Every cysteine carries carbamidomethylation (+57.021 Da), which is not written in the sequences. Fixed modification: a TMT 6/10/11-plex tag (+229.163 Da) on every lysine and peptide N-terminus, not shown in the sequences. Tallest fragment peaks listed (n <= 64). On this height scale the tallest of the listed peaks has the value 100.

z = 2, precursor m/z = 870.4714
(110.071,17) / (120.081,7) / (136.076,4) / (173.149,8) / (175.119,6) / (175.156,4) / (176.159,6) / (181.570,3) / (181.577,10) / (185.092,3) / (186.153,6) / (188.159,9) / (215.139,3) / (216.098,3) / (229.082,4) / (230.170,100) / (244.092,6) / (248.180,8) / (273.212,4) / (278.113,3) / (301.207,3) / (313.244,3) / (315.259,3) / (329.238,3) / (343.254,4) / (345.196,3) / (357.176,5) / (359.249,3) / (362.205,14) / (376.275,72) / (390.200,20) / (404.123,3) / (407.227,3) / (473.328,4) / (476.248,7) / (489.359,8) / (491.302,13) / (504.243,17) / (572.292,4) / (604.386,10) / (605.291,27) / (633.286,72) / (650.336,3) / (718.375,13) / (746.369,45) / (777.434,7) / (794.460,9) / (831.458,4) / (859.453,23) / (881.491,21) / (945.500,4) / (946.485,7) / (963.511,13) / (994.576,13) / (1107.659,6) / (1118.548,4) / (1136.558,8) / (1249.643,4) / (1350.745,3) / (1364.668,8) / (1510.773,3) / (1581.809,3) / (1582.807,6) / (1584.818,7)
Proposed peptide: CNEIISW(kyn)LDK
Confidence: 0.90
Modified residues: oxidation to kynurenine on W7
Elemental formula: C71[13C]8H128N16[15N]2O23S
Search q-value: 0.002
Species: Mus musculus
Residues the ladder does not order: none
Explained peaks: 216.098 is int NE-CO | 230.170 is tag ion | 244.092 is int NE | 278.113 is int SW(kyn) | 357.176 is int NEI | 359.249 is y1-NH3 | 362.205 is a1 | 376.275 is y1 | 390.200 is b1 | 476.248 is a2 | 491.302 is y2 | 504.243 is b2 | 604.386 is y3 | 605.291 is a3 | 633.286 is b3 | 718.375 is a4 | 746.369 is b4 | 777.434 is y4-NH3 | 794.460 is y4 | 831.458 is a5 | 859.453 is b5 | 881.491 is y5 | 946.485 is b6 | 994.576 is y6 | 1107.659 is y7 | 1118.548 is b7-H2O | 1136.558 is b7 | 1249.643 is b8 | 1350.745 is y9 | 1364.668 is b9

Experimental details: This sample is of Mus musculus origin. Sample details: strain: C57BL/6J background; material: hippocampus; time: postnatal day 20; extract: total proteome (phospho-enrichment flow-through), high-pH reversed-phase fraction; tmt mix: 5 control and 5 Ndr1/2 double knockout hippocampi; fraction: high-pH fraction 4. The sample was digested using trypsin. For these measurements the instrument was Orbitrap Eclipse and fragmentation was done by HCD.